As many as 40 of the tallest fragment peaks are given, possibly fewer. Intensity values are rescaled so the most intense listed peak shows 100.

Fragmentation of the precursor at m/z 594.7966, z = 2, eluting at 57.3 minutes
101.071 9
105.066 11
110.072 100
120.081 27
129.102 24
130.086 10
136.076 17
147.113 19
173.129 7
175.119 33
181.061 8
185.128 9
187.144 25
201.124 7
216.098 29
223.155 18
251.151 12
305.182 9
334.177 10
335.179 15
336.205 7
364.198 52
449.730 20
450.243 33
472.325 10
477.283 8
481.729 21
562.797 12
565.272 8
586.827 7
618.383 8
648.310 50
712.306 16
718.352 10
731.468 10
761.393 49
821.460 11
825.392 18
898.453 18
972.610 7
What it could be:
1) [+27.9949]-VVHIM[+15.9949]DFQR	very likely, 85%
Calculated monoisotopic mass: 1187.5757 Da
Error: +2.5 ppm
Bond coverage: 6 of 8
Protein match: Matrin-3 (MATR3, P43243)
Residues: 399-407
Residues whose order the peaks leave open: V1-V2, F7-Q8
Fragment ions: imm H at 110.072; b3 at 364.198; y5-CH4SO at 648.310; y6-CH4SO at 761.393; y3 at 450.243; y1 at 175.119; imm F at 120.081; y7++ at 481.729; y7-CH4SO++ at 449.730; int. HI-CO at 223.155; y7-CH4SO at 898.453; y6 at 825.392; y5 at 712.306; int. HI at 251.151; prec-CH4SO++ at 562.797; imm Q at 101.071; b4 at 477.283; y4 at 565.272; a3 at 336.205

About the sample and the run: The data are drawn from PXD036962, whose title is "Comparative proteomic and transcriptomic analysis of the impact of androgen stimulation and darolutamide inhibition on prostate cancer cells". Species sampled: Homo sapiens. Recorded for this sample: strain: VCaP; material: prostate cancer cell line. The digesting enzyme was trypsin. Mass spectrometer Q Exactive Plus, fragmentation HCD.